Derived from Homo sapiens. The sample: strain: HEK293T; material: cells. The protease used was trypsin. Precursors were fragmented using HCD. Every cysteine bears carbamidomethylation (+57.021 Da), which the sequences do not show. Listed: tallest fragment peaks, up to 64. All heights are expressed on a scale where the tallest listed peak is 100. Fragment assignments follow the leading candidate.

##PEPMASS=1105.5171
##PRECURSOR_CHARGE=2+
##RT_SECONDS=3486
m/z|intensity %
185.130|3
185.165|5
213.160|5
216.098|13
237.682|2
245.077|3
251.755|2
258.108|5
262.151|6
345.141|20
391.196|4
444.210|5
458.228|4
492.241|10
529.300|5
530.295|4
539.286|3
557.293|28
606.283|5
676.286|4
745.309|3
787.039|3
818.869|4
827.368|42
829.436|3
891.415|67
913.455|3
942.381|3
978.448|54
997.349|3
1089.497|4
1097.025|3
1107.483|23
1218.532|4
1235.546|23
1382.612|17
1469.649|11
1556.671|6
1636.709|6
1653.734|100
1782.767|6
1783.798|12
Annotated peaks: y2 +SR at 262.151, y3 +E at 391.196, y4 +T at 492.241, y5 +N at 606.283, y8 +PST at 891.415, y9 +S at 978.448, y10 +E at 1107.483, y11 +Q at 1235.546, y12 +F at 1382.612, y13 +S at 1469.649, y14 +S at 1556.671, y15 +P at 1653.734, y15++ at 827.368, y16 +E at 1782.767, b2 +VL at 213.160, b5 +SQE at 557.293, y11-NH3 at 1218.532, y15-NH3 at 1636.709, b5-H2O at 539.286, a2 at 185.165, a5 at 529.300, int(SQ) at 216.098, int(QE) at 258.108, int(SQE) at 345.141
Rank 1: VLSQEPSSFQESPSTNTESR
Est. probability: 0.99
Mods: none | Cleavages seen: 14 of 19 | Taxon: Homo sapiens | Observed mass: 2209.020 Da